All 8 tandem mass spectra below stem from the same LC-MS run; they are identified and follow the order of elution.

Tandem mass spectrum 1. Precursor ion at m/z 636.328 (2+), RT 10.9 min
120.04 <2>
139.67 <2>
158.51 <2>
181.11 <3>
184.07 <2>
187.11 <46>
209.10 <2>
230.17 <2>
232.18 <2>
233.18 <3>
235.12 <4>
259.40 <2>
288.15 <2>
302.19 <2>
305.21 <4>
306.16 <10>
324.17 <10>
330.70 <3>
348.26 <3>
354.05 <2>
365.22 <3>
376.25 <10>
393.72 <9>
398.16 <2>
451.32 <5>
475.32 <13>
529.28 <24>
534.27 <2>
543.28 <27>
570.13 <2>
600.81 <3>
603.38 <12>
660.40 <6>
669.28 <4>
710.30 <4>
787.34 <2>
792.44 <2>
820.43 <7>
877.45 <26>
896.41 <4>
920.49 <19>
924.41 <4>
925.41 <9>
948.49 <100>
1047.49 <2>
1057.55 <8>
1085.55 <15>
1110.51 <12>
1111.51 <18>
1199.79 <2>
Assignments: 181.11 [internal AH-CO] | 187.11 [y2] | 209.10 [internal AH] | 235.12 [internal HP] | 305.21 [tag ion] | 306.16 [y3-H2O] | 324.17 [y3] | 348.26 [a1] | 376.25 [b1] | 475.32 [b2] | 534.27 [b8-H2O++] | 543.28 [b8++] | 603.38 [b3] | 660.40 [b4] | 669.28 [y7] | 792.44 [a5] | 820.43 [b5] | 877.45 [b6] | 896.41 [y9] | 920.49 [a7] | 948.49 [b7] | 1057.55 [a8] | 1085.55 [b8]
Putative peptide: (tmtpro)-AVQGC(cam)GAHPA - confident, 99%

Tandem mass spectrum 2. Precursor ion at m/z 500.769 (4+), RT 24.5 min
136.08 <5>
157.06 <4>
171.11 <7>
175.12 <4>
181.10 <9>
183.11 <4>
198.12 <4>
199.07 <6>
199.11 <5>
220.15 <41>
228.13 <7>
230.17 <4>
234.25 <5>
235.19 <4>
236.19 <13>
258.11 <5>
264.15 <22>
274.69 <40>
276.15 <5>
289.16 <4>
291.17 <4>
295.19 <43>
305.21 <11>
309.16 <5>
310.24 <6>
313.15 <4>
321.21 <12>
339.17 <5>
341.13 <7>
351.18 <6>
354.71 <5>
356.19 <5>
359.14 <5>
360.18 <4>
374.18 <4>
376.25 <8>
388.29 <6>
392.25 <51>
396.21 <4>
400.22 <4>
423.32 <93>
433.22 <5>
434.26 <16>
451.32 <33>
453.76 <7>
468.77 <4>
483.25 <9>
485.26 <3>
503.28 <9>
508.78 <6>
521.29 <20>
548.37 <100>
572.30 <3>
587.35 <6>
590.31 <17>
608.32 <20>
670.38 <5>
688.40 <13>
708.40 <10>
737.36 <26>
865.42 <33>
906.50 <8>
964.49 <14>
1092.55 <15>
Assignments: 171.11 [internal PT-CO] | 181.10 [internal PT-H2O] | 199.11 [internal PT] | 228.13 [internal QV] | 258.11 [internal EQ] | 274.69 [y2++] | 305.21 [tag ion] | 341.13 [internal PTC(cam)-H2O] | 354.71 [y3++] | 356.19 [internal QVQ] | 359.14 [internal PTC(cam)] | 434.26 [b1] | 451.32 [y1] | 453.76 [y5++] | 503.28 [b2-H2O] | 508.78 [y6-H2O++] | 521.29 [b2] | 548.37 [y2] | 590.31 [b3-H2O] | 608.32 [b3] | 708.40 [y3] | 737.36 [b4] | 865.42 [b5] | 906.50 [y5] | 964.49 [b6] | 1092.55 [b7]
Putative peptide: (tmtpro)-ESSEQVQPTC(cam)PK(tmtpro) selected as M+2 - confident, 99%

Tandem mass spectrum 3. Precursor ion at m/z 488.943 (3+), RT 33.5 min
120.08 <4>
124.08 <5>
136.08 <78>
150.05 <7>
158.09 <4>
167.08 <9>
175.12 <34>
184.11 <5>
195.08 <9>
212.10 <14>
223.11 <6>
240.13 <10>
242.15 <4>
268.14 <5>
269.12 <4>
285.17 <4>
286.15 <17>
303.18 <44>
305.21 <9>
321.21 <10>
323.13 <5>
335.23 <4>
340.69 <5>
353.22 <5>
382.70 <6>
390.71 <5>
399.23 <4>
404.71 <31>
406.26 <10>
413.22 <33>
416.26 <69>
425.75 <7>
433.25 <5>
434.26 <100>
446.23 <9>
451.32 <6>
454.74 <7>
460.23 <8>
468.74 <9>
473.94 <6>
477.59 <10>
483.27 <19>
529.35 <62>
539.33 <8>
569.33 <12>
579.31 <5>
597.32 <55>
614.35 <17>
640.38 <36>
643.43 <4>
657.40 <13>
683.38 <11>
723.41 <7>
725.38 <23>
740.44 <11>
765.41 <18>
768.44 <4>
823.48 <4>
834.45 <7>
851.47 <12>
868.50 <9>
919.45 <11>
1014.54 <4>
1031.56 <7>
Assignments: 136.08 [imm. Y] | 158.09 [y1-NH3] | 175.12 [y1] | 184.11 [internal QT(-h2o)-CO] | 212.10 [internal QT(-h2o)] | 242.15 [internal QL] | 285.17 [y2-H2O] | 286.15 [y2-NH3] | 303.18 [y2] | 305.21 [tag ion] | 399.23 [y3-NH3] | 406.26 [a1] | 416.26 [y3] | 425.75 [y7-H2O++] | 434.26 [b1] | 483.27 [p-NH3+++] | 529.35 [y4] | 569.33 [a2] | 579.31 [b2-H2O] | 597.32 [b2] | 640.38 [y5-NH3] | 657.40 [y5] | 723.41 [y6-NH3] | 725.38 [b3] | 740.44 [y6] | 851.47 [y7-NH3] | 868.50 [y7] | 919.45 [b5-NH3] | 1014.54 [y8-NH3] | 1031.56 [y8]
Putative peptide: (tmtpro)-EYQT(-h2o)QLIQR - probable, 90%

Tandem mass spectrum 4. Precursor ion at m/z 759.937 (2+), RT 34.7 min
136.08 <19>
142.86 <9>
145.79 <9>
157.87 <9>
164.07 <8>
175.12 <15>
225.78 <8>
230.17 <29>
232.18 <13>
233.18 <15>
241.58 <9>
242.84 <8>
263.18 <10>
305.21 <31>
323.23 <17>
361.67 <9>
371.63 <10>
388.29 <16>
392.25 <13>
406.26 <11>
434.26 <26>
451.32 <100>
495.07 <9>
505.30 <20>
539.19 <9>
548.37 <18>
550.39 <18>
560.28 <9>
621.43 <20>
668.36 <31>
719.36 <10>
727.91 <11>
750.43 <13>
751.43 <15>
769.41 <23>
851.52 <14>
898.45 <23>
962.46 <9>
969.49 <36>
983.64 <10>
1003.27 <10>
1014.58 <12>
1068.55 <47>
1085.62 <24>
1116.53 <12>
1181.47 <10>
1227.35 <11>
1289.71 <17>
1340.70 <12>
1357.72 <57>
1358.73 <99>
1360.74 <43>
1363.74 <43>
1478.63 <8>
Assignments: 136.08 [imm. Y] | 305.21 [tag ion] | 406.26 [a1] | 434.26 [b1] | 451.32 [y1] | 505.30 [b2] | 550.39 [y2] | 621.43 [y3] | 668.36 [b3] | 751.43 [p-NH3++] | 769.41 [b4] | 851.52 [y5] | 898.45 [b5] | 969.49 [b6] | 1014.58 [y6] | 1068.55 [b7] | 1085.62 [y7]
Putative peptide: (tmtpro)-EAYTEAVK(tmtpro) - confident, 99%

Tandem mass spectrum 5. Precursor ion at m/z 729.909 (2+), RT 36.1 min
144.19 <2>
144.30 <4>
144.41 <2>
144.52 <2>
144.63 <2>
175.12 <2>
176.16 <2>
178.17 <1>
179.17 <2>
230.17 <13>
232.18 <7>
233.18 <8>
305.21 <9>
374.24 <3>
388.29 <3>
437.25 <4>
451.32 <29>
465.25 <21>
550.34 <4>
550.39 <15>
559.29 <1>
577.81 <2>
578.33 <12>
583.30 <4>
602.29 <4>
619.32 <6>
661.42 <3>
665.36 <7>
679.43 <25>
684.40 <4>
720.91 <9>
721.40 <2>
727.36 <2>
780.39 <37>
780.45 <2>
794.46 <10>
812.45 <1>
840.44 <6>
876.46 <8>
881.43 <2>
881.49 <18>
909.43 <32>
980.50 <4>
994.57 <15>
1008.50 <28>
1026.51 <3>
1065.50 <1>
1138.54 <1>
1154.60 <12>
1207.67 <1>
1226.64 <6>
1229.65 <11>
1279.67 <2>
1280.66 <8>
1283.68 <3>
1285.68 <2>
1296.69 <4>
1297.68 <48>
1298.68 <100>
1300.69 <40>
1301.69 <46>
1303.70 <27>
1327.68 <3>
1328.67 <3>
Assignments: 305.21 [tag ion] | 437.25 [a1] | 451.32 [y1] | 465.25 [b1] | 550.34 [a2] | 550.39 [y2] | 578.33 [b2] | 661.42 [y3-H2O] | 665.36 [b3] | 679.43 [y3] | 720.91 [p-H2O++] | 721.40 [p-NH3++] | 780.39 [b4] | 794.46 [y4] | 881.43 [a5] | 881.49 [y5] | 909.43 [b5] | 980.50 [a6] | 994.57 [y6] | 1008.50 [b6]
Putative peptide: (tmtpro)-C(cam)LSDEVK(tmtpro) - confident, 99%

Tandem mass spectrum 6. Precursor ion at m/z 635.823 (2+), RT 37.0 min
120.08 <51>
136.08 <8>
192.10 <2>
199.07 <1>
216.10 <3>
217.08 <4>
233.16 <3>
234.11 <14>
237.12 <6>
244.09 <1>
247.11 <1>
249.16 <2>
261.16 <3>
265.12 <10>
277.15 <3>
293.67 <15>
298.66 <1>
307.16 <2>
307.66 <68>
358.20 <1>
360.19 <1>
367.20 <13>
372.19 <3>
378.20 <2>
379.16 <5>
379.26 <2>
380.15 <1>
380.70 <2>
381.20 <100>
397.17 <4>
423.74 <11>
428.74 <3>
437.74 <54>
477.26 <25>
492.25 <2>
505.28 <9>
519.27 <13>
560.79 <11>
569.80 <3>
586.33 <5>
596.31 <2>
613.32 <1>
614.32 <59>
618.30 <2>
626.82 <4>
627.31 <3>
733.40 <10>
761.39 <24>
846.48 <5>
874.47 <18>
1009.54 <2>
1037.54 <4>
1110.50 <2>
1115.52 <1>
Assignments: 120.08 [imm. F] | 136.08 [imm. Y] | 216.10 [y2-H2O] | 217.08 [y2-NH3] | 233.16 [internal FL-CO] | 234.11 [y2] | 237.12 [internal YT-CO] | 247.11 [internal YT-H2O] | 249.16 [internal LY-CO] | 261.16 [internal FL] | 265.12 [internal YT] | 277.15 [internal LY] | 360.19 [internal LYT-H2O] | 372.19 [b4-H2O++] | 378.20 [internal LYT] | 379.16 [y3-H2O] | 380.15 [y3-NH3] | 381.20 [b4++] | 397.17 [y3] | 428.74 [b5-H2O++] | 437.74 [b5++] | 477.26 [b2] | 492.25 [y4-H2O] | 519.27 [b6++] | 560.79 [b7-H2O++] | 569.80 [b7++] | 586.33 [a3] | 596.31 [b3-H2O] | 614.32 [b3] | 626.82 [p-H2O++] | 627.31 [p-NH3++] | 733.40 [a4] | 761.39 [b4] | 846.48 [a5] | 874.47 [b5] | 1009.54 [a6] | 1037.54 [b6]
Putative peptide: (tmtpro)-GDHFLYTN - confident, 99%

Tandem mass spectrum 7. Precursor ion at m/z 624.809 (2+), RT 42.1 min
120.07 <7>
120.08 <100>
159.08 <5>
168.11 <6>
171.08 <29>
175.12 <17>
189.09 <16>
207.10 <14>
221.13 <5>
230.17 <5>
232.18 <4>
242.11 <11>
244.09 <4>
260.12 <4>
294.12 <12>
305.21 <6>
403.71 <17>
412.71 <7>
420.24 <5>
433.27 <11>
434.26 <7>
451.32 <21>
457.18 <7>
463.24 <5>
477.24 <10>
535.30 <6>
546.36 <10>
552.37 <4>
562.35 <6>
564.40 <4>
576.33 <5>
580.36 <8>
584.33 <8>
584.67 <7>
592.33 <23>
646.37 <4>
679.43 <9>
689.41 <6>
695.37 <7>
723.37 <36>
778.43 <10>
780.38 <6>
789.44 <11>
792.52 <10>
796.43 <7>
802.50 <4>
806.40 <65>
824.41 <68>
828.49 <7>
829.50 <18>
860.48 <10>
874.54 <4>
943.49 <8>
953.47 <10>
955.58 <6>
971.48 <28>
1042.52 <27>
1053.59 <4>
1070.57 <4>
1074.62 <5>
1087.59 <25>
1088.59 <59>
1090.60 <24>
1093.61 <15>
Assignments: 120.07 [y1] | 120.08 [imm. F] | 159.08 [internal TG] | 189.09 [y2-H2O] | 207.10 [y2] | 260.12 [y3-H2O] | 305.21 [tag ion] | 434.26 [b1] | 535.30 [b2] | 592.33 [b3] | 695.37 [a4] | 723.37 [b4] | 806.40 [b5-H2O] | 824.41 [b5] | 943.49 [a6] | 953.47 [b6-H2O] | 971.48 [b6] | 1042.52 [b7]
Putative peptide: (tmtpro)-ETGMTFAST - confident, 99%

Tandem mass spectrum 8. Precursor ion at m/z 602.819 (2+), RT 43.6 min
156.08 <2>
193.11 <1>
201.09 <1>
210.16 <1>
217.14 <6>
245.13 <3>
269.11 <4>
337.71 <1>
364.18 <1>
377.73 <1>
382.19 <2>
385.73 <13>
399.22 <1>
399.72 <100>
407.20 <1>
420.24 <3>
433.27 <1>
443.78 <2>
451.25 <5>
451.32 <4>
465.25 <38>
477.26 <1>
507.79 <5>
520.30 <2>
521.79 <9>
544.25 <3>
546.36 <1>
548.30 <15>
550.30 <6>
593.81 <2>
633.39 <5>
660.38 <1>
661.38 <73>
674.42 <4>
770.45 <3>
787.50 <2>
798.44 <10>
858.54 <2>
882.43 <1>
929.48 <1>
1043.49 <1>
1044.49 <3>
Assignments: 217.14 [internal MI-CO] | 245.13 [internal MI] | 269.11 [internal HM] | 382.19 [internal LHM] | 399.72 [b5++] | 407.20 [y4] | 420.24 [b1] | 465.25 [b6++] | 477.26 [b2] | 520.30 [a3] | 521.79 [b7++] | 544.25 [y5] | 548.30 [b3] | 550.30 [b8++] | 593.81 [p-H2O++] | 633.39 [a4] | 661.38 [b4] | 770.45 [a5] | 798.44 [b5] | 929.48 [b6]
Putative peptide: (tmtpro)-DGALHMIGS - confident, 99%

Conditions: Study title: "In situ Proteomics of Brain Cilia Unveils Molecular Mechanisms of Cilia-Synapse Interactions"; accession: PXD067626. In terms of species, the sample is from Mus musculus. Sample conditions: extract: streptavidin-enriched biotinylated proteins; fraction: fraction 4. The sample was digested using trypsin. Fragmented using HCD.